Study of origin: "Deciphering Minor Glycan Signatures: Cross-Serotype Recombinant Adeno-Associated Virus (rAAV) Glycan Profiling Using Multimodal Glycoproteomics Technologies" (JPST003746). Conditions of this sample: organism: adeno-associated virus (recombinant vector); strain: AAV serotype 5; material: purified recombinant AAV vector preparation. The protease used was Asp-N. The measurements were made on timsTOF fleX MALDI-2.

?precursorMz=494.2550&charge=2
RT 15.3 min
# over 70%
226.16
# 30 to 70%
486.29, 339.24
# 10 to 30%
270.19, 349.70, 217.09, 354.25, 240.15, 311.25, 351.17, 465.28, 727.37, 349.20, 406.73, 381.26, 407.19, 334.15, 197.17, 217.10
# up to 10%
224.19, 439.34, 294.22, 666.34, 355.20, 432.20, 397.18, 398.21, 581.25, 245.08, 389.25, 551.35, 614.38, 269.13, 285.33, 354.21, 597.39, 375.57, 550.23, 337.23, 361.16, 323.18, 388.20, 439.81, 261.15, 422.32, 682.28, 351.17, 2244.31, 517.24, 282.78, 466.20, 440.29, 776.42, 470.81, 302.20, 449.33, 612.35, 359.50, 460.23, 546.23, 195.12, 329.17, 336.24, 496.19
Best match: DEEKPKIE, 90%
Elemental formula: C42H70N10O17
Monoisotopic mass: 986.4920 Da
Precursor error: +3.4 ppm
Explained intensity: 9%
Cleavages seen: 3 of 7
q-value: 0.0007
Precursor neutral mass: 986.495 Da
Order not fixed by the main ion series: D1-E3, P5-K6, I7-E8
Assignments:
ion	m/z
y4+	486.29
y5+	614.38
b6+	727.37
b5-H2O+	581.25